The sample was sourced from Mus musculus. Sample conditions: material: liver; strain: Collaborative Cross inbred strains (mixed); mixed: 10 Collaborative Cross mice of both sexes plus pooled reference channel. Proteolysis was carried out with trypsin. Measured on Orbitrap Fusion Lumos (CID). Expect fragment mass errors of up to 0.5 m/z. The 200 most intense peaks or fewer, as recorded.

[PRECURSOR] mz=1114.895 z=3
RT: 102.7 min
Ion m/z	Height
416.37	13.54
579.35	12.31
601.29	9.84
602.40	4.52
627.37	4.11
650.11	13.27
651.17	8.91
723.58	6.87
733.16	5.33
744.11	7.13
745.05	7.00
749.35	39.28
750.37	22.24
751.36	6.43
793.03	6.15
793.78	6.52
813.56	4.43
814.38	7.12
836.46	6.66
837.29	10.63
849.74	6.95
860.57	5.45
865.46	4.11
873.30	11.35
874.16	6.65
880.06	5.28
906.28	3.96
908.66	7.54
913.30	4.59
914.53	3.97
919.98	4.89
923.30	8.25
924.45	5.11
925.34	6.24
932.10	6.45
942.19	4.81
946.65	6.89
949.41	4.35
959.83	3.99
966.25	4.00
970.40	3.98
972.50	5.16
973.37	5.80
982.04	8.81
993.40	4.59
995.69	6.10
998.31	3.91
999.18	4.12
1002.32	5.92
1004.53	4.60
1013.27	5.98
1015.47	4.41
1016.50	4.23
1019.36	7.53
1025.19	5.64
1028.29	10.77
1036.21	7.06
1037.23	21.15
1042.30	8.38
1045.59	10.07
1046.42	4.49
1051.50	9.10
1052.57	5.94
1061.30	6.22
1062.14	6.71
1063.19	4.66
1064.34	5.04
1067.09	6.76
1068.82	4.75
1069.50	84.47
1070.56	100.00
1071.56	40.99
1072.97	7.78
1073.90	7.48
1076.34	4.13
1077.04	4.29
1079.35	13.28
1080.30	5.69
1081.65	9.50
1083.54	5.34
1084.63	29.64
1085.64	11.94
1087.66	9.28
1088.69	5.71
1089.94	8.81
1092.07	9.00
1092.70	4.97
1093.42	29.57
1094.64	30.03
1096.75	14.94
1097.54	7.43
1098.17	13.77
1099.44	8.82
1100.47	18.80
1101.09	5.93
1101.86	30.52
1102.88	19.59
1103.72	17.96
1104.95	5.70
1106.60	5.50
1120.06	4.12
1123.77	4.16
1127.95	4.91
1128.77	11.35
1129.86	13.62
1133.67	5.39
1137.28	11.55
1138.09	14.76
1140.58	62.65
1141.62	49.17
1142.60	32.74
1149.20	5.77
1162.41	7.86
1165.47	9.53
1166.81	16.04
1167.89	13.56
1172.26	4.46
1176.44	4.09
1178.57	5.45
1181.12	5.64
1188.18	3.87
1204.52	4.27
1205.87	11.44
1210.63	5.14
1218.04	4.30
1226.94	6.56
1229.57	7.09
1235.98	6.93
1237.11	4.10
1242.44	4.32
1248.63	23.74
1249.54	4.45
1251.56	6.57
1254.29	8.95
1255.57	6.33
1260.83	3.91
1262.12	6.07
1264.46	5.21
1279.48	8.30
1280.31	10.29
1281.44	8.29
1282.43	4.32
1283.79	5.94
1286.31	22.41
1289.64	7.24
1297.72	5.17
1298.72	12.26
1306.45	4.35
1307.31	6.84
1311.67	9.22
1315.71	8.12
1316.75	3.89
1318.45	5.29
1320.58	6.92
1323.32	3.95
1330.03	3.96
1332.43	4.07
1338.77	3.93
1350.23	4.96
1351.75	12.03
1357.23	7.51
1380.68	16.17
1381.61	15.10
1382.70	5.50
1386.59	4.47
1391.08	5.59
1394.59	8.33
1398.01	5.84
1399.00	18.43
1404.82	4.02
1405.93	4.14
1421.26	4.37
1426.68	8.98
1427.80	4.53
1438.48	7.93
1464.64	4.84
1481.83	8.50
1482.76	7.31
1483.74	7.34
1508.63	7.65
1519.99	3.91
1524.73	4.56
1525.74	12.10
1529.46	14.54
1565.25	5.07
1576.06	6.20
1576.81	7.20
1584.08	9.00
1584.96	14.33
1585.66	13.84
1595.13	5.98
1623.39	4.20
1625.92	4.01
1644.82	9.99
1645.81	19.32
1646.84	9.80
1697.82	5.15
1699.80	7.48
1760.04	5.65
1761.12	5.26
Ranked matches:
1) [+229.1629]-SVYAVSSNQNTTYN[+0.9840]GTDGLAPVEVEDLLR (medium, 75%)
2) [+229.1629]-SVYAVSSNQN[+0.9840]TTYNGTDGLAPVEVEDLLR (very low, 5%)
The doubt is over which residue is modified.
From protein: Palmdelphin (Palmd, Q9JHU2) | Location: 215-243
Identified fragments under the best match:
mz,ion
1069.50,y9
1140.58,y10
1141.62,y10 M+1
749.35,b5
1101.86,b19++
750.37,b5 M+1
1380.68,b11
1381.61,b11 M+1
1584.96,b28++
579.35,b3
873.30,y7
1045.59,b18++
1644.82,b13
1165.47,b9
1051.50,y9-H2O
1254.29,y23++
982.04,y18++
1089.94,y20++
1279.48,b10
836.46,b6
874.16,y7 M+1
972.50,y8